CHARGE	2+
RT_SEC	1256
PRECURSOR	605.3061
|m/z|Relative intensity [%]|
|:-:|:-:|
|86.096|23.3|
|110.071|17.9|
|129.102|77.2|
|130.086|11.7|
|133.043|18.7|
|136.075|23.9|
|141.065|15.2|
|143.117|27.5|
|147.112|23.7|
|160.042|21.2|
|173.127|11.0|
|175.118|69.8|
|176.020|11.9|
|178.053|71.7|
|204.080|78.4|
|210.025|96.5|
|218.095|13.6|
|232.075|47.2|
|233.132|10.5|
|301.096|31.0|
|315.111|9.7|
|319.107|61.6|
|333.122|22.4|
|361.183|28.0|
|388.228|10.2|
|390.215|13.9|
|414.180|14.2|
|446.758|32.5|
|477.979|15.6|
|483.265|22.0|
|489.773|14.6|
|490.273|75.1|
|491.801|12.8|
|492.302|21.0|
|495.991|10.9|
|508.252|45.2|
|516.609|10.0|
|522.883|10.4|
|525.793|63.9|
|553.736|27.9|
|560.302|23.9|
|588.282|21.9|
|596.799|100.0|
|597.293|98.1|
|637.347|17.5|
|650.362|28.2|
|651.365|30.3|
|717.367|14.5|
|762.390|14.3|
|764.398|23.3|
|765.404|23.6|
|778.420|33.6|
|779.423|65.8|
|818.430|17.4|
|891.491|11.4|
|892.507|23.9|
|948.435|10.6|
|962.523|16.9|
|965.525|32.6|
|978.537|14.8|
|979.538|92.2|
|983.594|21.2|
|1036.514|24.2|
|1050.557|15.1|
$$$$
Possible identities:
  C[+57.0215]ASIQK[+14.0157]FGER, probability 0.45
  C[+57.0215]ASLQK[+14.0157]FGER, probability 0.45
The sequence fits with Ile and with Leu.
Precursor neutral mass: 1208.598 Da
Labelled peaks, assuming the first: 175.118 is y1 +R, 361.183 is y3 +GE, 508.252 is y4 +F, 650.362 is y5 +K[+14.0157], 778.420 is y6 +Q, 978.537 is y8 +SI, 489.773 is y8^2, 232.075 is b2 +C[+57.0215]A, 319.107 is b3 +S, 301.096 is b3-18, 414.180 is b4-18, 133.043 is a1, 204.080 is a2, 86.096 is Imm-L/I

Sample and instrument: Organism of origin: Mus musculus. Conditions of this sample: material: keratinocytes; genotype: Cre-inducible TurboID-MAP3K1 transgenic. The peptides come from proteins digested with trypsin. Spectra were acquired by HCD fragmentation; the instrument was Orbitrap Eclipse.